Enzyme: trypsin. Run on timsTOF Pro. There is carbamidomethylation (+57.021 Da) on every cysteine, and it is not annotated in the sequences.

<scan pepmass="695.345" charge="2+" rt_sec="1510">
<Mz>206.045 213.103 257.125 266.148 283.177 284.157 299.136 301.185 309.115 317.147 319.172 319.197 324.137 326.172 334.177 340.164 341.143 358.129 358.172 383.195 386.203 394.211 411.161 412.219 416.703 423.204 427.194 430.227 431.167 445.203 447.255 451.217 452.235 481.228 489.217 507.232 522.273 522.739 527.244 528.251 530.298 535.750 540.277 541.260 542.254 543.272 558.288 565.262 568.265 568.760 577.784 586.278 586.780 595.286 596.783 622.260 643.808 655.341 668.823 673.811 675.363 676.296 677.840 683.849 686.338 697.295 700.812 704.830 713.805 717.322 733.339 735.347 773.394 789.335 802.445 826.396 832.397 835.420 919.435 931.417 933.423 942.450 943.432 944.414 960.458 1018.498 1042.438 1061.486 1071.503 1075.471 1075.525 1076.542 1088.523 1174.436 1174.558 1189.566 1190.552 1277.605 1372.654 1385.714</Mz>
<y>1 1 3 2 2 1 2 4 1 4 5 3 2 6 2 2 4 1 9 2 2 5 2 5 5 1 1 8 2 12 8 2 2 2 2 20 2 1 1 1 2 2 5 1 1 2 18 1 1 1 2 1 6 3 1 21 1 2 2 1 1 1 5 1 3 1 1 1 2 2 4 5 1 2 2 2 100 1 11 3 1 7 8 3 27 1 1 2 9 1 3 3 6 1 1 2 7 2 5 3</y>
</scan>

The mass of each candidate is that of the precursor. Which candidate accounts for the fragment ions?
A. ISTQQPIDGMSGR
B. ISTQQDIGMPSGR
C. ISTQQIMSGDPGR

A, i.e. ISTQQPIDGMSGR.

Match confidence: very strong, 99%
Labelled peaks:
mz,ion
832.397,y8
960.458,y9
622.260,y6
507.232,y5
558.288,b5
445.203,int(STQQ)
358.172,int(TQQ)
1071.503,b10
430.227,b4
943.432,y9-NH3
942.450,y9-H2O
1088.523,y10
586.780,y11-NH3++
326.172,int(PID)
412.219,b4-H2O
416.703,y8++
735.347,y7
319.172,y3
540.277,b5-H2O
317.147,int(STQ)
257.125,int(QQ)
686.338,prec-H2O++
595.286,y11++
535.750,y10-H2O++
1189.566,y11
340.164,int(TQQ-H2O)
655.341,b6
299.136,int(STQ-H2O)
383.195,int(PIDG)
541.260,b5-NH3
284.157,b3-H2O
586.278,y11-H2O++